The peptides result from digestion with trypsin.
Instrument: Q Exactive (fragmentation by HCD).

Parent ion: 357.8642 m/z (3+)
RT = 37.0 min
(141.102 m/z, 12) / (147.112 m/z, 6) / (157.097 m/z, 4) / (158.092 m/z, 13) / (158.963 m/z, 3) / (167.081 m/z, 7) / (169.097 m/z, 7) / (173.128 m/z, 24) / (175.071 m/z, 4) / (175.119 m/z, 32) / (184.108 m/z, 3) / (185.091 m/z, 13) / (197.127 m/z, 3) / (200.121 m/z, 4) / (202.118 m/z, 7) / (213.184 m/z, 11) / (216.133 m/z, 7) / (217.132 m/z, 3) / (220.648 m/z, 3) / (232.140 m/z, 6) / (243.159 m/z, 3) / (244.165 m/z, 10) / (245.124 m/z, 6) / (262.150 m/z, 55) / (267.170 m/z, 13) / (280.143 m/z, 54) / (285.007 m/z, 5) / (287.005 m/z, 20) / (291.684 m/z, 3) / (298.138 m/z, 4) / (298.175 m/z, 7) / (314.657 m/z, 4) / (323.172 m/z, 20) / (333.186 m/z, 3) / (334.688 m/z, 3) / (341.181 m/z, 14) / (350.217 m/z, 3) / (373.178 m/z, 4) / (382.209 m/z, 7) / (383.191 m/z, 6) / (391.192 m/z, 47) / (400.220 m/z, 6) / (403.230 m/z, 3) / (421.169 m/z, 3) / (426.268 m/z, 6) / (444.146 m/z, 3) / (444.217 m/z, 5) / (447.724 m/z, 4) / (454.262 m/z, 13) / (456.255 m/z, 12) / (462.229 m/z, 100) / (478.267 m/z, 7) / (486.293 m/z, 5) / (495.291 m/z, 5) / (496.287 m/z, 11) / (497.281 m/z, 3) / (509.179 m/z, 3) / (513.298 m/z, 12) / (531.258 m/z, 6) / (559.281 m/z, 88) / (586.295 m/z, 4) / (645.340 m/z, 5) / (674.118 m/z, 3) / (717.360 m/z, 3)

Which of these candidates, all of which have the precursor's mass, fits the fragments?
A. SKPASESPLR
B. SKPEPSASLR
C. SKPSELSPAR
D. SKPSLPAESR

Choice D, SKPSLPAESR. b and y ions matched: 3 for A, 3 for B, 4 for C and 10 for D.

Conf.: very strong
Marked peaks: PA-CO internal (141.102); b3++ (157.097); y1-NH3 (158.092); PS-H2O internal (167.081); PA internal (169.097); y1 (175.119); PS internal (185.091); b2 (216.133); y2-NH3 (245.124); y2 (262.150); y5++ (280.143); PAE internal (298.138); PSL internal (298.175); y3-H2O (373.178); b4-H2O (382.209); b4-NH3 (383.191); y3 (391.192); b4 (400.220); KPSL internal (426.268); y4-H2O (444.217); y4 (462.229); b5-H2O (495.291); b5 (513.298); y5 (559.281)